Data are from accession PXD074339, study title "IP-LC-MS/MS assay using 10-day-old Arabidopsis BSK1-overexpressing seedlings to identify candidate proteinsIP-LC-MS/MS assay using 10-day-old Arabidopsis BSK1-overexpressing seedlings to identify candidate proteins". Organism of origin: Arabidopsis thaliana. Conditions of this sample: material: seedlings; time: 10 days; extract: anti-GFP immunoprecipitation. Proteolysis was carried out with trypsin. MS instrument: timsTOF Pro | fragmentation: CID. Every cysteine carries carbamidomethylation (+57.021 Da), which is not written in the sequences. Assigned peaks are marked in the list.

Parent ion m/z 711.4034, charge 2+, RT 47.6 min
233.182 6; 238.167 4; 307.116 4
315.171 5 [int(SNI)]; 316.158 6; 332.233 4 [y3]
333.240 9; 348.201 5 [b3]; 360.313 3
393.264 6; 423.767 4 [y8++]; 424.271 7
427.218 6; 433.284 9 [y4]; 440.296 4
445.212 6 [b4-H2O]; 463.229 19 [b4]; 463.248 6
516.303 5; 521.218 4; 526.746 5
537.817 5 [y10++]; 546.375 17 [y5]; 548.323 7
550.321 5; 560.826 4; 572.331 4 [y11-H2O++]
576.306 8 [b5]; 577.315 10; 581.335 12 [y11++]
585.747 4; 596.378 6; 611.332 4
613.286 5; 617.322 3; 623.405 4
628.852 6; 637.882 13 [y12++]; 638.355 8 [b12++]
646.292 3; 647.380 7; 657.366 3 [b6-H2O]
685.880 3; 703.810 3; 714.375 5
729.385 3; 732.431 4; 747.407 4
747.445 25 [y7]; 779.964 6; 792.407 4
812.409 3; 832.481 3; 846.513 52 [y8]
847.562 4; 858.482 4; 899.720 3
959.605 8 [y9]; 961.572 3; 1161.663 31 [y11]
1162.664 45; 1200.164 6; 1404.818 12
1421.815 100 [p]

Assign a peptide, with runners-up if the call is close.
1. FLSDLVSNITGKK 99%

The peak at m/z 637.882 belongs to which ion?
Ion: y12++. m/z: 637.882. Corresponds to the last 12 residues (LSDLVSNITGKK), charge 2+.

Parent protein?
(thale cress) hypothetical protein (At3g20680, A0A384KMG1), residues 326 to 338.

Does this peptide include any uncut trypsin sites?
Number missed: 1, directly after K12.